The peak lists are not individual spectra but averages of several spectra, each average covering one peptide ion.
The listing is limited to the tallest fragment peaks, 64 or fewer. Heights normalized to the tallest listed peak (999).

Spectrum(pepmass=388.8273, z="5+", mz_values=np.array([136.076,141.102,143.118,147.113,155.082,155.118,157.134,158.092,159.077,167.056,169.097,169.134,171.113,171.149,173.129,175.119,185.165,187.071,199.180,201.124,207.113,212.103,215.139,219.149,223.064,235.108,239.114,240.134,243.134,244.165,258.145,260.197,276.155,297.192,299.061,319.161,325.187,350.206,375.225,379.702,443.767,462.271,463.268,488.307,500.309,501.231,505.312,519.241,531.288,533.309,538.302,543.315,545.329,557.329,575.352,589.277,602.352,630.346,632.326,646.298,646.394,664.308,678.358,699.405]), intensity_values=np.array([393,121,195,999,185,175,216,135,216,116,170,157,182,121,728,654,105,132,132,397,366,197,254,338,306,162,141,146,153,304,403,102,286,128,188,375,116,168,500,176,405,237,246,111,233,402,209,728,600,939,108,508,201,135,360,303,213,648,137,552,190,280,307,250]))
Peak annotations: y1 at 147.113; internal PGG at 212.103; y2-H2O at 258.145; y2 at 276.155; internal PGGI at 325.187; y7++ at 350.206; y3 at 375.225; b8++ at 443.767; y4 at 488.307; b9++ at 500.309; y5 at 545.329; b10++ at 557.329; y6 at 602.352; y7 at 699.405
Putative peptide: KHQKPVPALNQPGGIVEK
Confidence in the match: 99%
Modified residues: none
Molecular formula: C87H146N26O24
Calculated mass: 1939.1003 Da
Source protein: Large ribosomal subunit protein uL24 (rplX, P60624)
Location: 44-61
Residues whose order the peaks leave open: K1-A8

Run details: Biological source: Escherichia coli. Fragmentation method: HCD.